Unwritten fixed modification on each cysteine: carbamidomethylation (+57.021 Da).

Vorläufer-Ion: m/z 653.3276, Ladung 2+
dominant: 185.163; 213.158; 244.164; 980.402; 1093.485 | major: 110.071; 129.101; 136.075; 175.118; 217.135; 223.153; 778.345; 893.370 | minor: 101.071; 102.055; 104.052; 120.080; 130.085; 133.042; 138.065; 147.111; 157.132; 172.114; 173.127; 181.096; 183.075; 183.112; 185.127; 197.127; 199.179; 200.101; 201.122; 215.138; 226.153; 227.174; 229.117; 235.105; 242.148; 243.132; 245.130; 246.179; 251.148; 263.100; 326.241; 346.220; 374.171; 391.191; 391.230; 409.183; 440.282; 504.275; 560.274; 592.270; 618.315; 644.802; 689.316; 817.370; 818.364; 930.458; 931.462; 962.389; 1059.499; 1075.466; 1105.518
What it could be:
1) VLLSDCNLSER: confident
Formula: C53H92N16O20S; Error: +0.9 ppm; Matched intensity: 52%; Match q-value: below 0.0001; Precursor neutral mass: 1304.641 Da; Order not fixed by the main ion series: V1-L2, S9-E10
Ion assignments: a2+ (185.163); y8+ (980.402); b2+ (213.158); y9+ (1093.485); y1+ (175.118); y6+ (778.345); y7+ (893.370); y3+ (391.191); int(LS) (201.122); int(LS-CO) (173.127); int(LL-CO) (199.179); E immonium (102.055); y5+ (618.315); y4+ (504.275); p-NH3++ (644.802); b3+ (326.241); C(cam) immonium (133.042); y8-H2O+ (962.389); int(LL) (227.174); int(LS-H2O) (183.112); y9-H2O+ (1075.466)

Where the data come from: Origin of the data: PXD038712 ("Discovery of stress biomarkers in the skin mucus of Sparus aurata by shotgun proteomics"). The sample originates from Sparus aurata. Conditions of this sample: material: skin mucus; treatment: hypoxia. The proteins were cleaved with trypsin. What were the spectra measured on? Q Exactive.